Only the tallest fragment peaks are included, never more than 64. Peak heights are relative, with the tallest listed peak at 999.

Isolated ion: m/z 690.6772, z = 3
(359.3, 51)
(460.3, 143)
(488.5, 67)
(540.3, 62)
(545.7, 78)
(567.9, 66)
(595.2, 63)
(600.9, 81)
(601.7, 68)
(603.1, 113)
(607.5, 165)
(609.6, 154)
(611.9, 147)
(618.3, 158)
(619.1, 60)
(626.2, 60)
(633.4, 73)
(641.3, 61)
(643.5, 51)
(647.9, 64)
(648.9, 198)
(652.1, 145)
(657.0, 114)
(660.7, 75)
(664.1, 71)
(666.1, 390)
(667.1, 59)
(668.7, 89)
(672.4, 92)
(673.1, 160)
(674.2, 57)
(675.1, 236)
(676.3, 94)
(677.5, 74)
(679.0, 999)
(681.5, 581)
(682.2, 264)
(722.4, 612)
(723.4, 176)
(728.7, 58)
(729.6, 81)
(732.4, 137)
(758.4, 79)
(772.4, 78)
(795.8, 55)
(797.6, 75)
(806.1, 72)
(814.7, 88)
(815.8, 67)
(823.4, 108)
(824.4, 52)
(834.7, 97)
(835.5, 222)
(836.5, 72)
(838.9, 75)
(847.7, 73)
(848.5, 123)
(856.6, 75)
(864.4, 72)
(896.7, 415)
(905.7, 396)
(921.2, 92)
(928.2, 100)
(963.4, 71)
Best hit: FIDKETNN[+0.9840]GGGTIDFTAIR
Estimated probability: 95%
Modifications: deamidation on N8
Chemical formula: C90H140N24O32
Monoisotopic mass: 2069.0065 Da
Share of listed intensity explained: 39%
Cleavages seen: 9 of 18
Identified fragments: y3 = 359.3 | y4 = 460.3 | b11++ = 567.9 | y5 = 607.5 | y12++ = 611.9 | b12++ = 618.3 | b5 = 633.4 | b13-H2O++ = 666.1 | b13++ = 675.1 | y6 = 722.4 | y6 13C = 723.4 | b14++ = 732.4 | y7 = 835.5 | y7 13C = 836.5 | b16++ = 856.6 | y17-H2O++ = 896.7 | y17++ = 905.7

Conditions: The study covers Bathymodiolus thermophilus and Bathymodiolus azoricus. Sample conditions: material: gill tissue. Enzyme: trypsin. The fragment scans are low resolution (about ±0.5 m/z).